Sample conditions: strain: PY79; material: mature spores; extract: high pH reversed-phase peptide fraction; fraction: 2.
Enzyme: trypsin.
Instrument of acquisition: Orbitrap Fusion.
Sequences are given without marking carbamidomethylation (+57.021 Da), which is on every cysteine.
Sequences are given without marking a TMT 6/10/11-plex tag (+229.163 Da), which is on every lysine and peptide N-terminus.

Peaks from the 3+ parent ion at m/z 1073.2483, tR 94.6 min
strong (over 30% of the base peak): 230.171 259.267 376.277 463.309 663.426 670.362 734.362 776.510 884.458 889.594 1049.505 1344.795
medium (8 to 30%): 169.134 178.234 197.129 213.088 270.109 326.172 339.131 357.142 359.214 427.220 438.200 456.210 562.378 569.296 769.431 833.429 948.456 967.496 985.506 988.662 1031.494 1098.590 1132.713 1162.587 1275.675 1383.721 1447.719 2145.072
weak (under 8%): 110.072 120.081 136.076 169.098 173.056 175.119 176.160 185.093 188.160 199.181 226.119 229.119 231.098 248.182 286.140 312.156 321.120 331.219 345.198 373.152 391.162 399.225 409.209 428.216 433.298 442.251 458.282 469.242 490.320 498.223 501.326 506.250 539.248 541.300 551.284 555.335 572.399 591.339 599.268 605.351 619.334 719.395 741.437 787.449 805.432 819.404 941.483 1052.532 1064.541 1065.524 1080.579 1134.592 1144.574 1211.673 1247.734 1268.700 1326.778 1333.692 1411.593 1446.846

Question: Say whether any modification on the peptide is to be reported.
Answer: Reportable modification: yes; oxidation on M2 and deamidation on N6.

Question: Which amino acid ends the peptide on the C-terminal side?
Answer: K, lysine.

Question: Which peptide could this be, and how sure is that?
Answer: EM(+15.99)IDVN(+0.98)TIIGDPVETPDGSVILTVSK
Estimated confidence: 99%

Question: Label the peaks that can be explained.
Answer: y1 = 376.277; y2 = 463.309; y3 = 562.378; y4 = 663.426; y5 = 776.510; y6 = 889.594; y7 = 988.662; y9 = 1132.713; y10 = 1247.734; y11 = 1344.795; b1 = 359.214; b2 = 506.250; b3 = 619.334; b4 = 734.362; b5 = 833.429; b6 = 948.456; b7 = 1049.505; b8 = 1162.587; b9 = 1275.675; b11 = 1447.719; y11-H2O = 1326.778; b2-CH4SO = 442.251; b3-CH4SO = 555.335; b4-CH4SO = 670.362; b5-CH4SO = 769.431; b6-CH4SO = 884.458; b7-CH4SO = 985.506; b7-H2O = 1031.494; b8-CH4SO = 1098.590; b8-H2O = 1144.574; b9-CH4SO = 1211.673; b10-CH4SO = 1268.700; b11-CH4SO = 1383.721; a1 = 331.219; a3 = 591.339; a5 = 805.432; a8 = 1134.592; PV-CO internal = 169.134; GD internal = 173.056; DP-CO internal = 185.093; PV internal = 197.129; DP internal = 213.088; ID internal = 229.119; ET internal = 231.098; GDP internal = 270.109; IGD internal = 286.140; DPV internal = 312.156; PVE internal = 326.172; PDGS internal = 357.142; IIGD internal = 399.225; PVET internal = 427.220; PDGSV internal = 456.210; PDGSVI internal = 569.296; tag ion = 230.171

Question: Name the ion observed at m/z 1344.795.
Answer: m/z 1344.795 is due to y11, that is, the last 11 residues (PDGSVILTVSK), charge 1+.